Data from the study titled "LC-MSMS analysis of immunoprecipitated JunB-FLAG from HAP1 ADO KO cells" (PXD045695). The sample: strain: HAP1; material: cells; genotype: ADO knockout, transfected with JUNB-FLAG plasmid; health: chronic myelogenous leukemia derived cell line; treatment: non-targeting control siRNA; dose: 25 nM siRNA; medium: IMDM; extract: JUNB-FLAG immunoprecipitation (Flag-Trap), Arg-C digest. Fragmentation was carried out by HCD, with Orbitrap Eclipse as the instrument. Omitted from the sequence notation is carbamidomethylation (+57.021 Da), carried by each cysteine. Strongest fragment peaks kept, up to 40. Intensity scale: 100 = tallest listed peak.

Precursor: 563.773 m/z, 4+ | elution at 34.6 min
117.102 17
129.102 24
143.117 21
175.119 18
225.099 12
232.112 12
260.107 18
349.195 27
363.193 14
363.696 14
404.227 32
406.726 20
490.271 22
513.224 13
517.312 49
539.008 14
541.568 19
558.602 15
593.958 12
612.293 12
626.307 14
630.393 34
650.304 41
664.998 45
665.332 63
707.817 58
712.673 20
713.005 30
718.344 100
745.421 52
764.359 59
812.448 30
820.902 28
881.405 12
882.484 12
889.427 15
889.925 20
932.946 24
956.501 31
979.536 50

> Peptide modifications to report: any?
No, none to report.

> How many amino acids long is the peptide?
Its length is 19 residues.

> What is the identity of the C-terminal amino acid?
R, that is, arginine.

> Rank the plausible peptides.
{"VCKSHLLDCCPHDILAGTR": "99%"}

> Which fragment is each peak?
y1 (175.119) | internal-SH (225.099) | a2 (232.112) | b2 (260.107) | b6(2+) (363.193) | y4 (404.227) | y9(2+) (490.271) | internal-CKSH (513.224) | y5 (517.312) | y18(4+) (539.008) | b13(3+) (541.568) | b5 (612.293) | y6 (630.393) | y11(2+) (650.304) | y17(3+) (664.998) | y17(3+) iso1 (665.332) | y12(2+) (707.817) | y18(3+) (718.344) | y7 (745.421) | y13(2+) (764.359) | y14(2+) (820.902) | y8 (882.484) | y15(2+) (889.427) | y15(2+) iso1 (889.925) | y16(2+) (932.946) | y9 (979.536)